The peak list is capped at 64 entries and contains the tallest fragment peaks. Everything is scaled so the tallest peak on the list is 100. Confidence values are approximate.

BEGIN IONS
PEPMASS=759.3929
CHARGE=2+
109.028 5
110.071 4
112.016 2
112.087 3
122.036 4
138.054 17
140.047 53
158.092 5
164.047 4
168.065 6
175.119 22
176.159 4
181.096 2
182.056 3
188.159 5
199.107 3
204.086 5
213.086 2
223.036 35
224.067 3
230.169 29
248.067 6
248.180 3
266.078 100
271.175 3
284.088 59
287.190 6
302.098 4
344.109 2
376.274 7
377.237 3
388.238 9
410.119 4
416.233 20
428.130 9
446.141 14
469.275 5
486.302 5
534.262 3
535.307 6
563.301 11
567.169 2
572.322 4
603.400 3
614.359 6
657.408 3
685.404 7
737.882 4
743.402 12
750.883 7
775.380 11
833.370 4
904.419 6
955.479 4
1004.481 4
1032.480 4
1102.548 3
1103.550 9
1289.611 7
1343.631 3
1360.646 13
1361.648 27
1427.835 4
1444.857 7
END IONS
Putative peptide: (+229.16)-GEFPDEQPTIR
Confidence: high, 99%
PTMs: a TMT 6/10/11-plex tag on the N-terminus | Formula: C64[13C]4H105N16[15N]O22 | Calculated mass: 1516.7725 Da | Bonds covered: 7 of 10 | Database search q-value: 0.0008 | Organism: Nematostella vectensis
What each peak is: y1 = 175.12 | y4 = 486.30 | y5 = 614.36 | y6 = 743.40 | y8 = 955.48 | y9 = 1102.55 | b1 = 287.19 | b2 = 416.23 | b3 = 563.30 | b5 = 775.38 | b6 = 904.42 | b7 = 1032.48 | y1-NH3 = 158.09 | y2-NH3 = 271.18 | y4-NH3 = 469.28 | a2 = 388.24 | a3 = 535.31 | a7 = 1004.48 | precursor-NH3²⁺ = 750.88 | Imm-R-NH3 = 112.09 | whole tag = 230.17

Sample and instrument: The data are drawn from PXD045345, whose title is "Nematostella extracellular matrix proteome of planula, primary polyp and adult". The specimen is from Nematostella vectensis. For digestion, trypsin was used. Analysis was carried out on Q Exactive.